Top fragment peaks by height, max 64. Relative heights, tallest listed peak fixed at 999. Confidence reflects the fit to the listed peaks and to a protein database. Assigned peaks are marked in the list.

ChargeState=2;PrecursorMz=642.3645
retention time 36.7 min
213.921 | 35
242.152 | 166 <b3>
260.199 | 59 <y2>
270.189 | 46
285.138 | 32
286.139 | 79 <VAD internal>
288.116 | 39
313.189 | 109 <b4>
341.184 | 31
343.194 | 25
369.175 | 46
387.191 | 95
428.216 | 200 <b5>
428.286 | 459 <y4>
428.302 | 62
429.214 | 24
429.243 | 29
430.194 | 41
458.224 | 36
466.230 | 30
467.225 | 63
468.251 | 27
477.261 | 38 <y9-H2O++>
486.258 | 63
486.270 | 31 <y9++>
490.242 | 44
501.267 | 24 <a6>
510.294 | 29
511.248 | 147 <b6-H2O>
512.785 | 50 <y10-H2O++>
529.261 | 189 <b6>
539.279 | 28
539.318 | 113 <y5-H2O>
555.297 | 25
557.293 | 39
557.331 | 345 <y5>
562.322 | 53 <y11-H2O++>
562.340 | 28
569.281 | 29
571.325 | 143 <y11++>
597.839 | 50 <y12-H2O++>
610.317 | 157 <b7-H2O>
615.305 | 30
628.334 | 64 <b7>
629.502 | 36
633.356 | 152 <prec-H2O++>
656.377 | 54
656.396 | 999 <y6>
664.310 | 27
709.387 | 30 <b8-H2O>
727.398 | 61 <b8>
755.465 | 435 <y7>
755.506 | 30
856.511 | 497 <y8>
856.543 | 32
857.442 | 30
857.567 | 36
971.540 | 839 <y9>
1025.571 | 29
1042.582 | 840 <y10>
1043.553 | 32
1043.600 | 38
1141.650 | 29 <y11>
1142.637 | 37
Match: AAVADTVVEPALK (very strong)
Modified residues: none
Chemical formula: C57H98N14O19
Calculated monoisotopic mass: 1282.7133 Da
Matched intensity: 82%
Bond coverage: 9 of 12
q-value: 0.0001
Species: Bos taurus
Neutral mass: 1282.714 Da
Residues whose order the peaks leave open: P10-A11, L12-K13

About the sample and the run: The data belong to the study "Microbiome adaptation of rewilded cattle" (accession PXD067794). Material from Bos taurus was analysed. Conditions of this sample: material: feces; setting: rewilded free-ranging herd, forest and coastal foraging; extract: microbial cell protein, in-gel tryptic digest. The protein sample was treated with trypsin for digestion. The instrument used was timsTOF Pro.